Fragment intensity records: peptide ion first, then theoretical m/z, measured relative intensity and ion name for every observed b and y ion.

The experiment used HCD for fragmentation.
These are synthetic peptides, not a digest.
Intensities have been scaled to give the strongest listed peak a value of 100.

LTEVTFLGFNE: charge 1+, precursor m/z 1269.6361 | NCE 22
262.10	3 y2
344.18	3 b3
443.25	5 b4
466.19	6 y4
544.30	6 b5
579.28	50 y5
691.37	62 b6
726.35	56 y6
804.45	100 b7
827.39	43 y7
861.47	49 b8
926.46	10 y8
1008.54	79 b9
1055.50	6 y9
1122.58	37 b10

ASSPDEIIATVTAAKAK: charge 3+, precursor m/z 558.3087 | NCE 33
147.11	15 y1
159.08	24 b2
218.15	11 y2
244.66	3 y5(2+)
246.11	1 b3
295.19	20 y6(2+)
344.72	7 y7(2+)
346.24	12 y3
395.25	7 y8(2+)
417.28	24 y4
430.76	7 y9(2+)
487.31	9 y10(2+)
488.32	38 y5
543.85	6 y11(2+)
587.23	3 b6
589.37	100 y6
608.37	7 y12(2+)
665.88	9 y13(2+)
688.44	29 y7
700.31	5 b7
714.41	46 y14(2+)
757.92	17 y15(2+)
789.48	40 y8
801.44	4 y16(2+)
813.40	2 b8
860.52	57 y9
973.60	39 y10
1086.69	10 y11
1215.73	3 y12
1330.76	4 y13

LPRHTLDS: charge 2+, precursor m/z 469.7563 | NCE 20
106.05	1 y1
211.14	1 b2
221.08	14 y2
303.18	6 b5(2+)
334.16	3 y3
359.72	35 b6(2+)
364.69	1 y6(2+)
367.25	2 b3
413.21	22 y7(2+)
417.24	100 b7(2+)
435.21	2 y4
504.30	7 b4
572.27	2 y5
605.35	9 b5
718.44	13 b6
728.37	4 y6
825.42	6 y7
833.46	1 b7

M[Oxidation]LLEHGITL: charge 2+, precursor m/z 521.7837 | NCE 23
132.10	25 y1
233.15	92 y2
261.13	17 b2
349.17	2 b6(2+)
374.21	12 b3
405.71	14 b7(2+)
456.24	71 b8(2+)
503.25	2 b4
540.31	5 y5
640.31	4 b5
669.36	13 y6
697.33	8 b6
782.44	40 y7
810.42	100 b7
895.52	7 y8
911.47	28 b8

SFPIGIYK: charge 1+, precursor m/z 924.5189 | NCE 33
147.11	12 y1
235.11	17 b2
310.18	45 y2
332.16	23 b3
423.26	14 y3
445.24	5 b4
480.28	63 y4
502.27	27 b5
593.37	8 y5
615.35	9 b6
690.42	100 y6
778.41	1 b7
837.49	5 y7

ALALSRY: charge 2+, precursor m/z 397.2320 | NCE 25
182.08	1 y1
185.13	27 b2
256.17	7 b3
269.65	1 y4(2+)
305.17	1 y5(2+)
338.18	1 y2
361.71	1 y6(2+)
369.25	1 b4
425.21	14 y3
538.30	24 y4
609.34	100 y5
612.38	1 b6
722.42	3 y6

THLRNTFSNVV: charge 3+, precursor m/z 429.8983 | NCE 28
118.09	63 y1
217.15	4 y2
239.11	34 b2
311.67	2 b5(2+)
352.20	5 b3
362.20	15 b6(2+)
435.73	34 b7(2+)
479.25	49 b8(2+)
508.30	2 b4
536.27	100 b9(2+)
585.80	14 b10(2+)
622.34	3 b5
723.39	6 b6
870.46	8 b7
957.49	12 b8
1071.53	25 b9

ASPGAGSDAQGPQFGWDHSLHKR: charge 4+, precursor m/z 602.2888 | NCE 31
159.08	16 b2
175.12	18 y1
303.21	3 y2
313.15	5 b4
384.19	7 b5
389.23	7 y6(2+)
440.27	5 y3
503.26	51 y12(3+)
522.26	22 y13(3+)
539.78	8 y8(2+)
568.29	43 y9(2+)
640.39	5 y5
641.83	58 y10(2+)
643.27	5 b8
705.85	16 y11(2+)
744.68	5 b22(3+)
750.03	27 y21(3+)
754.38	56 y12(2+)
777.45	9 y6
782.89	100 y13(2+)
846.92	10 y14(2+)
1135.58	6 y9
1282.64	4 y10

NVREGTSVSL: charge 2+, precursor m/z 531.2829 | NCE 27
132.10	16 y1
214.12	3 b2
219.13	82 y2
318.20	3 y3
329.17	1 b6(2+)
370.22	4 b3
372.69	4 b7(2+)
422.22	4 b8(2+)
465.74	18 b9(2+)
474.26	1 y9(2+)
499.26	2 b4
556.28	2 b5
657.33	7 b6
692.35	1 y7
744.36	32 b7
843.43	100 b8
848.45	9 y8
930.46	21 b9

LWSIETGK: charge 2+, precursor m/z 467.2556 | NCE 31
147.11	11 y1
204.13	8 y2
300.17	20 b2
305.18	19 y3
387.20	2 b3
434.22	14 y4
547.31	8 y5
634.34	100 y6
820.42	24 y7

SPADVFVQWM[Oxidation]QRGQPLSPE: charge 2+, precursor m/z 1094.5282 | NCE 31
148.06	3 y1
185.09	17 b2
245.11	100 y2
256.13	11 b3
332.15	49 y3
371.16	58 b4
445.23	1 y4
470.22	43 b5
542.28	40 y5
617.29	27 b6
670.34	2 y6
716.36	14 b7
731.35	1 b12(2+)
759.86	1 b13(2+)
823.89	10 b14(2+)
844.42	6 b8
872.42	1 b15(2+)
883.46	6 y8
928.96	2 b16(2+)
972.48	2 b17(2+)
1002.49	1 y17(2+)
1011.52	6 y9
1030.50	5 b9
1158.56	7 y10
1177.53	4 b10
1305.59	1 b11
1344.64	10 y11
1461.69	2 b12
1472.70	11 y12
1518.72	2 b13
1571.76	6 y13
1646.77	12 b14
1718.83	4 y14
1856.91	2 b16
1943.94	1 b17